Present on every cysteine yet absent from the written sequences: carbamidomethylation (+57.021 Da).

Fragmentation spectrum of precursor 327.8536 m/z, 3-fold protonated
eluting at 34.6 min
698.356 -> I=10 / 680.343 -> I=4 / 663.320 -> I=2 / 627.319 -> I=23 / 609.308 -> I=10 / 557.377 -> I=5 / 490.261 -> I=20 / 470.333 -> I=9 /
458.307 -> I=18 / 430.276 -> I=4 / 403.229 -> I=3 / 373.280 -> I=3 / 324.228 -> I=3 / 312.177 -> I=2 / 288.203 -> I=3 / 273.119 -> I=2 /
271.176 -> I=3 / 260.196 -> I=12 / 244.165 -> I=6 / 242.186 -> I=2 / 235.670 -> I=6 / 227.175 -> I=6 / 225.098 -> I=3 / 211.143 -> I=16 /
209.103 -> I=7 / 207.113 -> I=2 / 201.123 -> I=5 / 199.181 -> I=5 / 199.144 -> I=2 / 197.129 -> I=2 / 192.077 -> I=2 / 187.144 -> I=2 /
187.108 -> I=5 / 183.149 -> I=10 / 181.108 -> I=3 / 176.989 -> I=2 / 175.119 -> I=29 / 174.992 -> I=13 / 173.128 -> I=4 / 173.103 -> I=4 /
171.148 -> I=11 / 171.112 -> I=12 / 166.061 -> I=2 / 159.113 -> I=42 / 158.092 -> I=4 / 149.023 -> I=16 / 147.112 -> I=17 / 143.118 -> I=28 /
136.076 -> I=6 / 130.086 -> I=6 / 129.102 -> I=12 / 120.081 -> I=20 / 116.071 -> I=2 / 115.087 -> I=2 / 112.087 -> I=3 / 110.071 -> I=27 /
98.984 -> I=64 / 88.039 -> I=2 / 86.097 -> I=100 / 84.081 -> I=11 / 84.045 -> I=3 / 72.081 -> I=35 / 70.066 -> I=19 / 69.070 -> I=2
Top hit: LGLAHSLDR
Chance of being right: 0.99
Modifications: none
Formula: C42H72N14O13
Calculated mass: 980.5403 Da
Intensity explained: 39%
Bond coverage: 6 of 8
Stretches of unproven order: L1-G2, L7-D8
Fragment assignments:
86.097,L/I immonium
88.039,D immonium
110.071,H immonium
112.087,R-17 immonium
143.118,a2
158.092,y1-17
171.112,b2
175.119,y1
273.119,y2-17
403.229,y3
490.261,y4
609.308,y5-18
627.319,y5
680.343,y6-18
698.356,y6

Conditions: The specimen is from Schistosoma mansoni. The sample: material: male head; time: adult, 45 days after mouse infection; sex: male. Cleavage enzyme: trypsin.